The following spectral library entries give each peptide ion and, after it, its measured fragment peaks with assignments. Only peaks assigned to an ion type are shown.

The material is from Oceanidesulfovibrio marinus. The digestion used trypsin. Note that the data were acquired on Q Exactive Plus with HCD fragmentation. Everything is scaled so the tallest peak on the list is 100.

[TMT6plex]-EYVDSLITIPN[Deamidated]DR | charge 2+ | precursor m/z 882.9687
m/z=1475.784, I=7 (b(11)+)
m/z=1407.716, I=2 (y(12)+ isotope)
m/z=1406.706, I=2 (y(12)+)
m/z=1263.703, I=4 (b(9)+)
m/z=1245.692, I=7 (b(9)-H2O+)
m/z=1150.618, I=6 (b(8)+)
m/z=1144.591, I=2 (y(10)+)
m/z=1132.607, I=7 (b(8)-H2O+)
m/z=1049.571, I=8 (b(7)+)
m/z=1029.555, I=6 (y(9)+)
m/z=936.488, I=7 (b(6)+)
m/z=873.959, I=3 (p-H2O++)
m/z=823.400, I=4 (b(5)+)
m/z=736.371, I=16 (b(4)+)
m/z=716.354, I=3 (y(6)+)
m/z=621.344, I=3 (b(3)+)
m/z=522.275, I=5 (b(2)+)
m/z=502.225, I=14 (y(4)+)
m/z=485.199, I=6 (y(4)-NH3+)
m/z=405.172, I=4 (y(3)+)
m/z=387.162, I=3 (y(3)-H2O+)
m/z=359.213, I=10 (b(1)+)
m/z=331.218, I=2 (a(1)+)
m/z=290.145, I=100 (y(2)+)
m/z=273.119, I=3 (y(2)-NH3+)
m/z=230.170, I=19 (whole tag)
m/z=175.119, I=28 (y(1)+)
m/z=136.076, I=8 (imm. Y)
Estimated probability: 0.99

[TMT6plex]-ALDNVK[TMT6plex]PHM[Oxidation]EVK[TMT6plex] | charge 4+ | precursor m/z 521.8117
m/z=687.425, I=19 (y(4)-CH4SO+)
m/z=667.404, I=12 (b(8)++)
m/z=643.363, I=19 (b(4)+)
m/z=604.388, I=22 (y(3)+)
m/z=550.349, I=96 (b(6)++)
m/z=529.319, I=19 (b(3)+)
m/z=506.061, I=98 (p-CH4SO++++ isotope)
m/z=505.811, I=100 (p-CH4SO++++)
m/z=493.269, I=12 (y(6)++)
m/z=475.345, I=20 (y(2)+)
m/z=461.272, I=11 (y(6)-CH4SO++)
m/z=445.273, I=18 (b(8)+++)
m/z=376.276, I=33 (y(1)+)
m/z=230.171, I=45 (whole tag)
m/z=110.072, I=32 (imm. H)
Estimated probability: 0.99

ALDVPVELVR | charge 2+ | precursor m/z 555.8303
m/z=926.530, I=23 (y(8)+)
m/z=811.504, I=10 (y(7)+)
m/z=712.434, I=100 (y(6)+)
m/z=615.381, I=5 (y(5)+)
m/z=516.313, I=6 (y(4)+)
m/z=439.255, I=5 (int PVEL)
m/z=387.269, I=8 (y(3)+)
m/z=356.721, I=13 (y(6)++)
m/z=326.171, I=4 (int PVE)
m/z=300.155, I=78 (b(3)+)
m/z=229.118, I=7 (int LD)
m/z=201.123, I=4 (int LD-CO)
m/z=197.128, I=6 (int VP)
m/z=185.128, I=41 (b(2)+)
m/z=175.119, I=17 (y(1)+)
m/z=169.133, I=7 (int VP-CO)
m/z=157.133, I=53 (a(2)+)
Estimated probability: 0.99

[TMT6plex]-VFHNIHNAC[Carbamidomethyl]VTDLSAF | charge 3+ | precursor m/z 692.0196
m/z=910.456, I=17 (b(14)-H2O++)
m/z=840.486, I=12 (b(5)+)
m/z=819.405, I=73 (b(12)++)
m/z=810.399, I=14 (b(12)-H2O++)
m/z=752.884, I=17 (b(11)-H2O++)
m/z=711.369, I=27 (b(10)++)
m/z=661.833, I=49 (b(9)++)
m/z=581.818, I=38 (b(8)++)
m/z=546.800, I=16 (b(7)++ isotope)
m/z=546.302, I=14 (b(7)++)
m/z=489.276, I=12 (b(6)++)
m/z=237.123, I=32 (y(2)+)
m/z=230.170, I=100 (whole tag)
m/z=166.086, I=71 (y(1)+)
m/z=120.081, I=45 (imm. F)
m/z=110.072, I=22 (imm. H)
Estimated probability: 0.99